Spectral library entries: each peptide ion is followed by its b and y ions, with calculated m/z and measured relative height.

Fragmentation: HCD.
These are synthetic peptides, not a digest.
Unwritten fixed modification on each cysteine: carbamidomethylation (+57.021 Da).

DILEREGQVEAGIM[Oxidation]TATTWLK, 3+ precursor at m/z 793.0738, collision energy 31
147.113 44 (y1),
229.118 48 (b2),
260.197 20 (y2),
342.202 16 (b3),
446.276 20 (y3),
471.238 16 (b8++),
484.250 12 (y8++),
520.772 8 (b9++),
547.324 20 (y4),
585.293 20 (b10++),
627.346 16 (b5),
648.372 24 (y5),
649.323 12 (b12++),
719.409 28 (y6),
813.410 16 (b7),
820.456 52 (y7),
941.469 100 (b8),
953.988 12 (y17++),
967.492 68 (y8),
1040.537 40 (b9),
1075.052 12 (y19++),
1137.597 24 (y10),
1169.580 40 (b10),
1208.634 12 (y11),
1240.617 20 (b11),
1297.638 56 (b12),
1410.722 8 (b13)

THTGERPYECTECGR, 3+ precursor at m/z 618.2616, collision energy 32
175.119 1 (y1),
239.114 38 (b2),
340.162 4 (b3),
392.171 3 (y3),
586.229 2 (y9++),
622.261 2 (y5),
664.280 4 (y10++),
757.312 34 (y12++),
782.292 3 (y6),
807.835 100 (y13++),
876.365 2 (y14++),
911.335 1 (y7),
1171.451 5 (y9)

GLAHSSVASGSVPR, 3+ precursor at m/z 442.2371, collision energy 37
136.589 2 (y2++),
171.113 9 (b2),
175.119 29 (y1),
186.124 1 (y3++),
242.150 2 (b3),
258.150 1 (y5++),
272.172 94 (y2),
301.666 1 (y6++),
371.240 22 (y3),
379.209 18 (b4),
458.272 57 (y4),
466.241 15 (b5),
515.294 100 (y5),
553.273 26 (b6),
602.326 100 (y6),
634.341 26 (y13++),
652.341 17 (b7),
673.363 23 (y7),
723.378 7 (b8),
946.495 2 (y10)

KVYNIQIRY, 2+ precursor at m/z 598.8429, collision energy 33
228.171 6 (b2),
338.182 5 (y2),
391.234 3 (b3),
451.266 6 (y3),
508.306 2 (b8++),
579.325 16 (y4),
618.361 1 (b5),
692.409 14 (y5),
746.420 1 (b6),
806.452 36 (y6),
969.515 100 (y7),
1068.584 39 (y8)

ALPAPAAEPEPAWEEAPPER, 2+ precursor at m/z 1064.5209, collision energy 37
175.119 13 (y1),
185.128 11 (b2),
282.181 24 (b3),
304.162 1 (y2),
353.218 4 (b4),
401.214 5 (y3),
498.267 49 (y4),
569.304 37 (y5),
591.283 7 (y10++),
698.347 15 (y6),
704.331 2 (y12++),
721.388 2 (b8),
827.389 13 (y7),
1013.469 11 (y8),
1084.506 4 (y9),
1181.559 60 (y10),
1310.601 5 (y11),
1407.654 100 (y12),
1536.697 11 (y13),
1607.734 10 (y14),
1678.771 4 (y15),
1775.823 16 (y16),
1846.861 2 (y17)

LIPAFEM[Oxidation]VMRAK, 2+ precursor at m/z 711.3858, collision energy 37
147.113 91 (y1),
227.175 26 (b2),
440.723 14 (y7++),
505.292 17 (y4),
514.257 17 (y8++),
549.775 15 (y9++),
598.302 100 (y10++),
604.360 42 (y5),
751.395 47 (y6),
880.438 45 (y7),
1027.506 58 (y8),
1098.543 33 (y9),
1195.596 45 (y10)

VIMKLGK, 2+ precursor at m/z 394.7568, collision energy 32
147.113 32 (y1),
204.134 21 (y2),
213.160 20 (b2),
288.681 1 (y5++),
317.218 61 (y3),
345.223 11 (y6++),
445.313 23 (y4),
472.295 1 (b4),
576.354 100 (y5),
689.438 34 (y6)

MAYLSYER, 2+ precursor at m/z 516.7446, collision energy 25
175.119 5 (y1),
203.085 49 (b2),
304.162 2 (y2),
366.148 35 (b3),
415.706 12 (y6++),
467.225 11 (y3),
479.232 3 (b4),
554.257 79 (y4),
667.341 61 (y5),
830.404 100 (y6),
901.441 46 (y7)

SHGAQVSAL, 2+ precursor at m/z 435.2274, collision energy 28
132.102 100 (y1),
203.139 67 (y2),
225.098 20 (b2),
241.111 11 (b5++),
282.120 8 (b3),
290.171 9 (y3),
290.646 7 (b6++),
334.162 20 (b7++),
353.157 19 (b4),
369.680 5 (b8++),
389.239 2 (y4),
481.215 83 (b5),
580.284 72 (b6),
667.316 50 (b7),
738.353 52 (b8)

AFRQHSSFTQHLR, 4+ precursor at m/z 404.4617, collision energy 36
175.119 100 (y1),
213.135 17 (y3++),
219.113 6 (b2),
288.203 63 (y2),
320.669 14 (b5++),
327.688 4 (y5++),
364.185 18 (b6++),
375.214 21 (b3),
407.701 9 (b7++),
425.262 51 (y3),
503.272 8 (b4),
553.320 27 (y4),
640.331 12 (b5),
654.368 32 (y5),
801.437 7 (y6),
888.469 4 (y7)

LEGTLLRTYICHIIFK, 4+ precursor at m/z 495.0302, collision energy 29
147.113 12 (y1),
243.134 20 (b2),
294.181 8 (y2),
329.208 4 (y5++),
407.265 6 (y3),
409.223 5 (y6++),
465.765 3 (y7++),
488.611 3 (y11+++),
520.349 6 (y4),
526.306 5 (y12+++),
547.297 2 (y8++),
559.988 8 (y13+++),
578.996 100 (y14+++),
622.010 18 (y15+++),
657.408 9 (y5),
675.871 6 (y10++),
729.382 3 (b12++),
732.413 17 (y11++),
785.924 4 (b13++),
788.955 18 (y12++),
817.439 13 (y6),
839.479 5 (y13++),
867.990 5 (y14++),
930.523 5 (y7),
1047.583 1 (b9)

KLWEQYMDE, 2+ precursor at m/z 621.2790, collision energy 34
148.060 53 (y1),
242.186 7 (b2),
263.087 100 (y2),
394.128 7 (y3),
428.266 11 (b3),
557.308 7 (b4),
685.367 16 (b5),
848.430 18 (b6),
979.471 7 (b7),
1094.498 7 (b8)

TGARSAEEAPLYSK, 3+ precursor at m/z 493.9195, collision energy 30
147.113 21 (y1),
159.076 11 (b2),
234.145 18 (y2),
272.646 3 (b6++),
304.176 60 (y5++),
337.167 12 (b7++),
339.695 5 (y6++),
386.215 3 (b4),
397.208 33 (y3),
401.688 25 (b8++),
437.207 4 (b9++),
510.292 18 (y4),
544.284 20 (b6),
607.345 100 (y5),
625.822 2 (y11++),
661.341 16 (y12++),
673.326 43 (b7),
678.382 18 (y6),
689.852 28 (y13++),
802.369 56 (b8),
807.425 10 (y7),
873.406 21 (b9),
936.467 2 (y8)

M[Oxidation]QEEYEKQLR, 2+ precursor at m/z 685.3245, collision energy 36
175.119 33 (y1),
276.101 35 (b2),
288.203 22 (y2),
405.144 24 (b3),
416.262 40 (y3),
418.735 5 (y6++),
483.256 5 (y7++),
534.186 6 (b4),
544.357 53 (y4),
547.777 7 (y8++),
611.807 4 (y9++),
673.399 46 (y5),
836.462 78 (y6),
965.505 79 (y7),
1094.548 100 (y8),
1222.606 11 (y9)